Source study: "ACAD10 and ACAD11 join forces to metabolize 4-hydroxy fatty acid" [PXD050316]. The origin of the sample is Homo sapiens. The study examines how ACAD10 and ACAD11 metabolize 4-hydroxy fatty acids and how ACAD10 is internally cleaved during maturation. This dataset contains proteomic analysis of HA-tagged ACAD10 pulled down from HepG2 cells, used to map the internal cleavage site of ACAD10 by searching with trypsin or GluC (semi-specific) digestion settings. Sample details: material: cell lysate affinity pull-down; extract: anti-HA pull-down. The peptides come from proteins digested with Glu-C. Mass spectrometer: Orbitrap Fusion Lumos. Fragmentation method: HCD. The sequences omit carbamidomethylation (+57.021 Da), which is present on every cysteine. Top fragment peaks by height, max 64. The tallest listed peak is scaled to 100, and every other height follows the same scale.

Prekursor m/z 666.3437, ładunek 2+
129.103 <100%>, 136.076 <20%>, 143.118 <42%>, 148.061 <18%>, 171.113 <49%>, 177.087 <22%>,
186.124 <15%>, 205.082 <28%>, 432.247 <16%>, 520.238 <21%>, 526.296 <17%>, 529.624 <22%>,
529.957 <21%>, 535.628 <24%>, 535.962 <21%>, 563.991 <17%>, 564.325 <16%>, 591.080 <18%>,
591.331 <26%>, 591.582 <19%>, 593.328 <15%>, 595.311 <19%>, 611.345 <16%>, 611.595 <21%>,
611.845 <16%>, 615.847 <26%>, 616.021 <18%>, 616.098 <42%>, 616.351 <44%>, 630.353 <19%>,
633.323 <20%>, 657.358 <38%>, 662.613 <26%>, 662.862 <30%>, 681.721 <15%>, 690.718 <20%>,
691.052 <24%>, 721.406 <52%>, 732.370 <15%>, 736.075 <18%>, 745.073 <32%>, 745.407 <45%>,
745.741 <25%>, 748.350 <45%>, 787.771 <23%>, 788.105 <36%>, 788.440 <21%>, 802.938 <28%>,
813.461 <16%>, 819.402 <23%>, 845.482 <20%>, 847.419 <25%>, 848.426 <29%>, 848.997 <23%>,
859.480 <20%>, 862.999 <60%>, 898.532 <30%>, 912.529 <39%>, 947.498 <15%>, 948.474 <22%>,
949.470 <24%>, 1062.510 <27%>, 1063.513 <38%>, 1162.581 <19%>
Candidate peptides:
1. AVVNTVDISERE | confident
Molecular formula: C55H94N16O22 | Calculated mass: 1330.6729 Da | Precursor error: -0.0 ppm | Explained intensity: 17% | Cleavages seen: 8 of 11 | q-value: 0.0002 | From protein: pre-rRNA 2'-O-ribose RNA methyltransferase FTSJ3 (FTSJ3, Q8IY81) | Location: 766-777 | Neutral mass: 1330.673 Da | Order not fixed by the main ion series: A1-V2, S9-R11
Peaks accounted for: 143.118 a_2, 148.061 y_1, 171.113 b_2, 520.238 y_4, 633.323 y_5, 748.350 y_6, 847.419 y_7, 948.474 y_8, 949.470 y_8+i, 1062.510 y_9